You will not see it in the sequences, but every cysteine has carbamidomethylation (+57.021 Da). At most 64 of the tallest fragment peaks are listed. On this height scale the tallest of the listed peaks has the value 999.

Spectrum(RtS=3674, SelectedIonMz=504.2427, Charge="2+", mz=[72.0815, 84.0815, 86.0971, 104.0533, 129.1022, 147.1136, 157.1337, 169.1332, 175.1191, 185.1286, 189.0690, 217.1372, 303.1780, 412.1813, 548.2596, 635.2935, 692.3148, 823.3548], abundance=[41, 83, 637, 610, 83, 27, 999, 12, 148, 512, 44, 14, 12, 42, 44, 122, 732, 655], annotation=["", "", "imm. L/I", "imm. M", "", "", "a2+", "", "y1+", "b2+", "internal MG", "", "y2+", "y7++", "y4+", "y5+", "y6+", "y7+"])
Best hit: ALMGSNMQR, almost certain, 99%
Formula: C39H70N14O13S2
Calculated mass: 1006.4688 Da
Intensity explained: 95%
Backbone bonds with an ion: 6 of 8
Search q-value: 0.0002
Protein: DNA-directed RNA polymerase subunit beta (rpoB, Q88QP2)
Measured neutral mass: 1006.471 Da
Order not fixed by the main ion series: A1-L2, N6-M7

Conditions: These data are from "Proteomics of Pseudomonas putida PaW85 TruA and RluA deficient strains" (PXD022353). The biological source of the sample is Pseudomonas putida KT2440. Conditions of this sample: strain: PaW85 (KT2440 isogenic); material: whole cells; genotype: rluA deletion; medium: M9 glucose + casamino acids; time: mid-log phase. Protein digestion was performed with trypsin. Instrument | LTQ Orbitrap XL.